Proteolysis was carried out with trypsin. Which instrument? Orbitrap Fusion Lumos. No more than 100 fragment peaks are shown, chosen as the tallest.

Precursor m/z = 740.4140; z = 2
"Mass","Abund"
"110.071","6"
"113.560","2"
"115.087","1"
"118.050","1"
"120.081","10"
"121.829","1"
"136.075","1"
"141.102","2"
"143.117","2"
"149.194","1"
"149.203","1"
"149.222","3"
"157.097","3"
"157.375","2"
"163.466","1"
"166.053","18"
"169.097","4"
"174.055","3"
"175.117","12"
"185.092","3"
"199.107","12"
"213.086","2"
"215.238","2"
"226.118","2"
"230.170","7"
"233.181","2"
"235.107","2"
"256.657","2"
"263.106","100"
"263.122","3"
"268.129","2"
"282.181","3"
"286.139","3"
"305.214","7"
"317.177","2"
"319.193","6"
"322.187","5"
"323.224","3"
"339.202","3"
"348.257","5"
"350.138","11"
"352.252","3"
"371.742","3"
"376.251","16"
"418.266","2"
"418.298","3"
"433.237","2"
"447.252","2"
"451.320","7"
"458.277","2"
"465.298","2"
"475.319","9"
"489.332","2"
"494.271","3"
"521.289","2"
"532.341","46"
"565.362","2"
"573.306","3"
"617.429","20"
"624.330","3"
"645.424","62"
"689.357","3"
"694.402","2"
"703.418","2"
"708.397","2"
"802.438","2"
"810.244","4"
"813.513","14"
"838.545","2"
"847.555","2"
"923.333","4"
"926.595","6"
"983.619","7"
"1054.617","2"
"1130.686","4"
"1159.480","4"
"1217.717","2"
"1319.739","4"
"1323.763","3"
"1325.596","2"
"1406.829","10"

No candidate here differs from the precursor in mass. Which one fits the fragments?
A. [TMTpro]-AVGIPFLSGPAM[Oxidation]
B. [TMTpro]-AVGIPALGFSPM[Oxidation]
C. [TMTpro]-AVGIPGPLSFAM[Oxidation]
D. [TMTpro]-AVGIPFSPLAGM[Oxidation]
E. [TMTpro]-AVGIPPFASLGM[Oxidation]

The peptide is [TMTpro]-AVGIPALGFSPM[Oxidation] (B).

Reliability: 90%
Next best: [TMTpro]-AVGIPALGFSP[Oxidation]M (confidence 5%)
Annotation (top candidate):
mz,ion
263.106,y2
645.424,b4
532.341,b3
617.429,a4
166.053,y1
376.251,b1
813.513,b6
199.107,y2-64
350.138,y3
120.081,imm. F
475.319,b2
305.214,cleaved tag
983.619,b8
926.595,b7
348.257,a1
1130.686,b9
169.097,int PA
339.202,int GIPA
282.181,int IPA
185.092,int SP
157.097,int VG
573.306,int PALGFS
286.139,y3-64
1217.717,b10
235.107,int FS
141.102,int PA-28